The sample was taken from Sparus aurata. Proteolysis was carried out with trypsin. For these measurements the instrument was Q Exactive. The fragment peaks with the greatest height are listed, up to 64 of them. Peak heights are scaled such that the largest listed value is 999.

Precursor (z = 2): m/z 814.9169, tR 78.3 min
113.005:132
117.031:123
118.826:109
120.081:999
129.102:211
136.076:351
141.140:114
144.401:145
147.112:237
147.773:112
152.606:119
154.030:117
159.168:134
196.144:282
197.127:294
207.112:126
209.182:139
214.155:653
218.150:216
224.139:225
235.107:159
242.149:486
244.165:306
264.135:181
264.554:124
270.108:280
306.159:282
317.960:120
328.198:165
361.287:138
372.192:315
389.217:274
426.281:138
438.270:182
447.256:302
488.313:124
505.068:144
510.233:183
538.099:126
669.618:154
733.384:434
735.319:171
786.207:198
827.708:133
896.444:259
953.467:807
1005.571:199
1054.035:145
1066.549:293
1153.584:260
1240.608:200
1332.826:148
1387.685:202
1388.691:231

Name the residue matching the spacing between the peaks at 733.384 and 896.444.
Here the gap is 163.060, a match for tyrosine (Y) with its residue mass of 163.063.

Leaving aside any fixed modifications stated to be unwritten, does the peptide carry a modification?
Negative.

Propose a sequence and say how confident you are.
QLFSSLGYSAQTQAK - 0.99

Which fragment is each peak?
147.11 = y1 | 218.15 = y2 | 447.26 = y4 | 953.47 = y9 | 1066.55 = y10 | 1153.58 = y11 | 1240.61 = y12 | 1387.69 = y13 | 242.15 = b2 | 389.22 = b3 | 733.38 = b7 | 896.44 = b8 | 129.10 = y1-H2O | 328.20 = y3-H2O | 224.14 = b2-H2O | 372.19 = b3-NH3 | 214.16 = a2 | 207.11 = FS-CO internal | 235.11 = FS internal | 120.08 = immonium F | 136.08 = immonium Y | 1388.69 = y13 isotope

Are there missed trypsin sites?
It has none.

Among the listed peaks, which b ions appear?
b2, b3, b7 and b8.

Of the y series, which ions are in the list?
y1, y2, y4, y9, y10, y11, y12 and y13.

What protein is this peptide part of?
Serpin peptidase inhibitor, clade A (alpha-1 antiproteinase, antitrypsin), member 1 (SERPINA4, A0A671VHN9), residues 123 to 137.